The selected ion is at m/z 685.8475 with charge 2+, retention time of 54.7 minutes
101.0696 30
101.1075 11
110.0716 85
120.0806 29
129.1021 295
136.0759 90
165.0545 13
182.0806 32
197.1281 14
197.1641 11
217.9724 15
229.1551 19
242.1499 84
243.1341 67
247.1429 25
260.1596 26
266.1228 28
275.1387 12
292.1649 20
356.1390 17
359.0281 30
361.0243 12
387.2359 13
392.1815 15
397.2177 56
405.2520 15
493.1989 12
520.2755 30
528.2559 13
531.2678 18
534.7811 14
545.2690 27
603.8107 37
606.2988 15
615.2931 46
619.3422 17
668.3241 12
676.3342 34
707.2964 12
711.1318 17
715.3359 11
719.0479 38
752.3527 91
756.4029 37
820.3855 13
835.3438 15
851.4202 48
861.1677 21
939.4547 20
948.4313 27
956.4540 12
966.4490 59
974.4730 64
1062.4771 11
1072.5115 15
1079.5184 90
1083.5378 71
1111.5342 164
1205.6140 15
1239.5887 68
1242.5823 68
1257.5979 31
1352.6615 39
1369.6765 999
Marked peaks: {"260.1596": "y2+ +QL", "397.2177": "y3+ +H", "528.2559": "y4+ +M", "615.2931": "y5+ +S", "752.3527": "y6+ +H", "851.4202": "y7+ +V", "966.4490": "y8+ +D", "1079.5184": "y9+ +L", "1242.5823": "y10+ +Y", "292.1649": "b2+ +KY", "405.2520": "b3+ +L", "520.2755": "b4+ +D", "619.3422": "b5+ +V", "756.4029": "b6+ +H", "974.4730": "b8+ +SM", "1111.5342": "b9+ +H", "1239.5887": "b10+ +Q", "242.1499": "y2-H2O+", "243.1341": "y2-NH3+", "948.4313": "y8-H2O+", "531.2678": "y9-H2O++", "275.1387": "b2-NH3+", "387.2359": "b3-H2O+", "956.4540": "b8-H2O+", "101.1075": "a1+", "1083.5378": "a9+", "356.1390": "HSM internal", "392.1815": "YLD internal", "493.1989": "HSMH internal", "101.0696": "imm Q", "110.0716": "imm H", "136.0759": "imm Y"}
Leading candidate: KYLDVHSMHQL
P(correct): 99%
Other contenders: none
Monoisotopic mass: 1369.6813 Da; Precursor error: -0.6 ppm; Backbone bonds with an ion: 10 of 10; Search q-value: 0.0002; Species: Homo sapiens

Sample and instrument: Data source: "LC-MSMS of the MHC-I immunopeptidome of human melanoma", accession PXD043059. Material from Homo sapiens was analysed. Tissue or cell lysis in CHAPS buffer, MHC I immunoprecipitation with W6/32 antibody beads, acid elution, C18 stage-tip peptide isolation; nanoLC-MS/MS on Orbitrap (Q Exactive HF / HF-X), positive mode, data-dependent acquisition. Protease: none.